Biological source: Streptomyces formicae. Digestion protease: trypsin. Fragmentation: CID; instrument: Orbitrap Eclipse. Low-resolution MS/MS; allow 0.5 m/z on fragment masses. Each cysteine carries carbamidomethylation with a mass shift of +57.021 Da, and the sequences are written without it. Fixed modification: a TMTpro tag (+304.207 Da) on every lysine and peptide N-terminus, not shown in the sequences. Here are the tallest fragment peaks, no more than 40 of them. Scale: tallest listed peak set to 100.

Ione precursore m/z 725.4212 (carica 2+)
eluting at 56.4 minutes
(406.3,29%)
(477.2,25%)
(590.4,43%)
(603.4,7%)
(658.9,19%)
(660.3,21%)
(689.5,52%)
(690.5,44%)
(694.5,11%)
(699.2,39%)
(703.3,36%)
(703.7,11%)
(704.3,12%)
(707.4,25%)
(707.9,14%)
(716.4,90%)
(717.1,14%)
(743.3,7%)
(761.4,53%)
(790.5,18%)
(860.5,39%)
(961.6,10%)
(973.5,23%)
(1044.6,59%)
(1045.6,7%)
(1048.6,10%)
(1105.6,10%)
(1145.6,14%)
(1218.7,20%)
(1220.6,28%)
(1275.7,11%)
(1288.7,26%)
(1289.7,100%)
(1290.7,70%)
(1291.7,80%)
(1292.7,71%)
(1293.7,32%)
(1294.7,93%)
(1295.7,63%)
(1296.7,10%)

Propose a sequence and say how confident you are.
TALVTGGGSGIGR [99%]

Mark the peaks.
406.3: b1; 477.2: b2; 590.4: b3; 603.4: y7; 660.3: y8; 689.5: b4; 716.4: p-H2O²⁺; 743.3: y9-H2O; 761.4: y9; 790.5: b5; 860.5: y10; 961.6: b8; 973.5: y11; 1044.6: y12; 1045.6: y12 iso1; 1048.6: b9; 1105.6: b10; 1218.7: b11; 1275.7: b12

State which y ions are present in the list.
y7, y8, y9, y10, y11 and y12.

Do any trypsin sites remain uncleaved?
It has none.

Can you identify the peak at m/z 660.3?
m/z 660.3 is labelled y8, which refers to the last 8 residues (GGGSGIGR), charge 1+.

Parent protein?
D-beta-hydroxybutyrate dehydrogenase (KY5_6970, A0A291QK91), residues 35 to 47.